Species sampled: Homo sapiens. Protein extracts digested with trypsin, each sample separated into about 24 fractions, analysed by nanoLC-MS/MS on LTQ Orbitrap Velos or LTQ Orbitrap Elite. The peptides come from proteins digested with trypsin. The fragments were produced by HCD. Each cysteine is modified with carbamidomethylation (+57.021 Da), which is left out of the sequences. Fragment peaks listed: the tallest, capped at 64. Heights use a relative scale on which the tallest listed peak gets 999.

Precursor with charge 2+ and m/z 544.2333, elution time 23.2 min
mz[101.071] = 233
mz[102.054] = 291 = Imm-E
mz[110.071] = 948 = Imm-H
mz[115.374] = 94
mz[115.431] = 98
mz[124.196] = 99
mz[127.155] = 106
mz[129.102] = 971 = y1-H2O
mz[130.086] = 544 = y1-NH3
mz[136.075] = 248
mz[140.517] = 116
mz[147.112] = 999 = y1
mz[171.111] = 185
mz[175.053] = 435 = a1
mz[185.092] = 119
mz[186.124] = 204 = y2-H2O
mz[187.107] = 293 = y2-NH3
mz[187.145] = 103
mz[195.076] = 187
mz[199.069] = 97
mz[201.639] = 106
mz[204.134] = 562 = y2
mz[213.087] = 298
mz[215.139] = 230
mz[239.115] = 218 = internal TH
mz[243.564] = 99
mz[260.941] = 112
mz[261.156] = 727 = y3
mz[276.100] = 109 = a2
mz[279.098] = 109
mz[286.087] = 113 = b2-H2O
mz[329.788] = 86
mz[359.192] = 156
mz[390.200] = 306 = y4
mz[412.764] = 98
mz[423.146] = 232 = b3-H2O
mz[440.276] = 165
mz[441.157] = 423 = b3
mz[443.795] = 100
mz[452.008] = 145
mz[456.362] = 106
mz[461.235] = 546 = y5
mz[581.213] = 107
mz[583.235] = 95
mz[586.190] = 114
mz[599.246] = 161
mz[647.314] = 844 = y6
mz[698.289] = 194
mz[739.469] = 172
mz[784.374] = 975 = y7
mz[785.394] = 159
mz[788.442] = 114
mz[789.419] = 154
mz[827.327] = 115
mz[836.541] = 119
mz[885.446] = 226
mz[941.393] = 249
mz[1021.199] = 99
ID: (+42.01)-CTHWAEGGK
Match confidence: 0.99
Error: -3.0 ppm
Protein match: C-1-tetrahydrofolate synthase, cytoplasmic (MTHFD1, P11586)
Species: Homo sapiens
Neutral mass: 1086.452 Da
Residues the ladder does not order: C1-T2